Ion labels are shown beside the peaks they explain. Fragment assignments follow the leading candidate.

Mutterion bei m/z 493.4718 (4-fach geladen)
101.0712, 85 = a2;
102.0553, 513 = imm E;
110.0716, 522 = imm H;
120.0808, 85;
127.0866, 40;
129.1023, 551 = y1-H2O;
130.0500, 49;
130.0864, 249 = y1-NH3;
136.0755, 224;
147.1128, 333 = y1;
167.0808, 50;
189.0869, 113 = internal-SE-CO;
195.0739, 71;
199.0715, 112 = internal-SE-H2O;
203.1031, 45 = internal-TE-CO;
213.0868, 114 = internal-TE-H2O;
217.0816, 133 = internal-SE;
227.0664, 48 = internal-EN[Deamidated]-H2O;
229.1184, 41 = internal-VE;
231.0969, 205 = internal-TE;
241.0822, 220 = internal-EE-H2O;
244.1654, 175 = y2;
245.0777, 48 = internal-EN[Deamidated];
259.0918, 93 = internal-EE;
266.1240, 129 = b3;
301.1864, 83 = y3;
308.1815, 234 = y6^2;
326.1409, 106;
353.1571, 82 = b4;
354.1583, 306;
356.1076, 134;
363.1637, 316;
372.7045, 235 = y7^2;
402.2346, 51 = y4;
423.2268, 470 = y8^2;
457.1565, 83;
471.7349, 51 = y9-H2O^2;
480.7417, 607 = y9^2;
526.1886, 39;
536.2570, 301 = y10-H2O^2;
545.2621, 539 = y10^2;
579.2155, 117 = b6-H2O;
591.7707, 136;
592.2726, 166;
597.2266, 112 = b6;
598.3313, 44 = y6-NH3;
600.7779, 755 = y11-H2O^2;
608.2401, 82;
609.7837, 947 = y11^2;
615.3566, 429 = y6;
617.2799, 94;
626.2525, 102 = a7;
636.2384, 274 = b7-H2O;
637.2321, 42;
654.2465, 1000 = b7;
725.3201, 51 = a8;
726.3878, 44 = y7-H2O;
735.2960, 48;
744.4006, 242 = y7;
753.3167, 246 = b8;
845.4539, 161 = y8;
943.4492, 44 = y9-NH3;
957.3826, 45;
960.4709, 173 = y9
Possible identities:
1. AGHSEN[Deamidated]GVEEDTEGRTGPK [secure, 99%]
PTMs: deamidation on N6; Monoisotopic mass: 1969.8613 Da; Precursor mass error: -1.6 ppm; Share of listed intensity explained: 84%; Bonds covered: 14 of 18; Protein match: Opioid growth factor receptor (OGFR, Q9NZT2); Measured neutral mass: 1969.858 Da

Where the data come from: Sample source (organism): Homo sapiens. Sample conditions: method: Q Exactive, LC-MS/MS. The proteins underwent trypsin digestion. MS2 fragmentation method: HCD.